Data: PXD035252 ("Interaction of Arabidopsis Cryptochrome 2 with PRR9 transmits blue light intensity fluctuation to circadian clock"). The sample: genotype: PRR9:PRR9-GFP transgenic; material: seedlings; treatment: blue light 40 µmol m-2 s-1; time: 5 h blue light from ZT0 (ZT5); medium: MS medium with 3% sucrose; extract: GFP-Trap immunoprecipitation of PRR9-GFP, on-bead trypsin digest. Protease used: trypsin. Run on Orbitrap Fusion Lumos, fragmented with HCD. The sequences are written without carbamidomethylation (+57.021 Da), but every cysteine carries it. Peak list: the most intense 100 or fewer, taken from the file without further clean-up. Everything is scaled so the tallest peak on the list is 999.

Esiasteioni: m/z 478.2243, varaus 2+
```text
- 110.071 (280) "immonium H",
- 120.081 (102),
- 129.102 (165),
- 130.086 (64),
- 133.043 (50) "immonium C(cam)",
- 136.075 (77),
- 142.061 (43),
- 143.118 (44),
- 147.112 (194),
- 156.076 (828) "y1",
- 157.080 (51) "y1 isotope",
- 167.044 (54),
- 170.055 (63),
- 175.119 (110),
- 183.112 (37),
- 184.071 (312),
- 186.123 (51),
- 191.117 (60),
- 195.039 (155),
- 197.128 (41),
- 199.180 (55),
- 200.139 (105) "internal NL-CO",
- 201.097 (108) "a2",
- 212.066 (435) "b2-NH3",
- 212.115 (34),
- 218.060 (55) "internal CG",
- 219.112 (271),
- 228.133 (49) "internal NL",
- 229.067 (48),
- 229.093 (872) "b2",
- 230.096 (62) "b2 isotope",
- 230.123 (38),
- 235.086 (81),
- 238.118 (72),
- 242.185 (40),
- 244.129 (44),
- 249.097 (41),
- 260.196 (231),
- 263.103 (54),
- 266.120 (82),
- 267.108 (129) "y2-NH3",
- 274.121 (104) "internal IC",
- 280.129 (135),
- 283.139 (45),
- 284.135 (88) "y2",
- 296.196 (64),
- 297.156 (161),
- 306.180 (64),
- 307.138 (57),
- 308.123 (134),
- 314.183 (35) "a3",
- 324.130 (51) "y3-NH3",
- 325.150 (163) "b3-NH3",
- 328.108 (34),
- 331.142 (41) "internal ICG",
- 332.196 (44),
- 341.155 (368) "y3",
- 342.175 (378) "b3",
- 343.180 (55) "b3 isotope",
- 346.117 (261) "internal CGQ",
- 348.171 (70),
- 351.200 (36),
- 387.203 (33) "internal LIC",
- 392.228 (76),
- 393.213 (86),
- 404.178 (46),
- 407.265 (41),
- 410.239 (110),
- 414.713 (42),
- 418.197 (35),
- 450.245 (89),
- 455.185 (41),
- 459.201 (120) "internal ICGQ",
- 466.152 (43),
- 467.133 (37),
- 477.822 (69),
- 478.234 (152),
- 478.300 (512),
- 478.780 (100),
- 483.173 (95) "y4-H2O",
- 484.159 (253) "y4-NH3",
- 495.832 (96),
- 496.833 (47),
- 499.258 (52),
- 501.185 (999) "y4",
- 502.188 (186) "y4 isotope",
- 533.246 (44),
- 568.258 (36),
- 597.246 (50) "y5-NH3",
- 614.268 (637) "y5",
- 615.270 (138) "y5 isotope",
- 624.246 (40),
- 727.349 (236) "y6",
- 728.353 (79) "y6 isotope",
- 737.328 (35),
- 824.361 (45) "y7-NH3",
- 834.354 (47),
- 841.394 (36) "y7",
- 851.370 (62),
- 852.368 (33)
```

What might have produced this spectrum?
NNLICGQH
ID confidence: 0.99

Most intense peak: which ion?
m/z 501.185, ion y4, the last 4 residues (CGQH), charge 1+.

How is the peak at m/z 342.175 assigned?
At m/z 342.175 the ion is b3, which denotes the first 3 residues (NNL), charge 1+.

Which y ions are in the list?
y1, y2, y3, y4, y5, y6 and y7.

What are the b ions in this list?
b2 and b3.